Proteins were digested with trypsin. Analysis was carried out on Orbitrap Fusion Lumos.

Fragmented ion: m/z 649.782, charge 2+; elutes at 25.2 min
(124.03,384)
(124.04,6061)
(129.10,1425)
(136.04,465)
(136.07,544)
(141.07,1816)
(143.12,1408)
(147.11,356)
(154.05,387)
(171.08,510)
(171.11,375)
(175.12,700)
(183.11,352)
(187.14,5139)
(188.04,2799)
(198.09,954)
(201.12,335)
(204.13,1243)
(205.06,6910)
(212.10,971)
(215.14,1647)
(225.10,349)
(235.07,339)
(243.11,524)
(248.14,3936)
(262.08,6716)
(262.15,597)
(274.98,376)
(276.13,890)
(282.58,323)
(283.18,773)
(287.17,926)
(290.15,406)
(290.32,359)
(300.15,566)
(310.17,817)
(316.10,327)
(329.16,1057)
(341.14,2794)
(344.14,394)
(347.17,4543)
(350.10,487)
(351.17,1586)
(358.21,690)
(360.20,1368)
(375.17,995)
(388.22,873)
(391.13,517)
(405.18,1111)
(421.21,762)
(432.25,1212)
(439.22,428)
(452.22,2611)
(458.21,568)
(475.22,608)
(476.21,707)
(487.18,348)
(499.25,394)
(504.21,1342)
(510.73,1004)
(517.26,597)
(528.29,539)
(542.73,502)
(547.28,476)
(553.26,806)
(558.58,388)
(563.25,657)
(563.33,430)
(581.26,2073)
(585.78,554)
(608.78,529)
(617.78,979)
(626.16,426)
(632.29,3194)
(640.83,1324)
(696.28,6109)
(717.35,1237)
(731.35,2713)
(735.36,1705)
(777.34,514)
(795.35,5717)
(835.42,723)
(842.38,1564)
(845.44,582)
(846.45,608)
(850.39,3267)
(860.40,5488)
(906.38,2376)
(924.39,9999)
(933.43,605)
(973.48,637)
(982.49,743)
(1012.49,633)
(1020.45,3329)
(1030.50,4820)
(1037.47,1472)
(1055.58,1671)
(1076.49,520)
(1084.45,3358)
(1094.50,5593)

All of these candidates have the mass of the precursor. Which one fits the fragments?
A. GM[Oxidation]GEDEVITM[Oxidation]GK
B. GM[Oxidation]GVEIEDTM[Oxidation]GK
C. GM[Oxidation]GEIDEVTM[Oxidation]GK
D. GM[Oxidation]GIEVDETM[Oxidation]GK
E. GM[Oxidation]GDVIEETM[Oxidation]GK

The answer is GM[Oxidation]GIEVDETM[Oxidation]GK, option D. Totals of matched b and y ions: 9 for A, 9 for B, 11 for C, 14 for D and 9 for E.

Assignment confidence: near certain
Peak identities:
ion	m/z
y8	924.39
b2	205.06
b3	262.08
y6	696.28
y7	795.35
y10	1094.50
y8-CH4SO	860.40
y10-CH4SO	1030.50
a4	347.17
y9-NH3	1020.45
y6-CH4SO	632.29
y7-CH4SO	731.35
y4	452.22
y8-H2O	906.38
y5	581.26
b2-CH4SO	141.07
y3	351.17
y9	1037.47
y1-H2O	129.10
b5	504.21
y2	204.13
y9-NH3 2+	510.73
b4	375.17
precursor-CH4SO 2+	617.78
b3-CH4SO	198.09
y3-CH4SO	287.17
y4-CH4SO	388.22
a5	476.21
y5-H2O	563.25
y9-CH4SO	973.48
y5-CH4SO	517.26
GIE internal	300.15
y10-H2O	1076.49
y7-H2O	777.34
EVD internal	344.14
y1	147.11
Looks chimeric with: TISM[Oxidation]DSTDGLSR/2 at m/z 649.80, with y1 175.12, b2 215.14, y2 262.15, y4 432.25, y5 547.28, y7 735.36, y8 850.39, y10 1084.45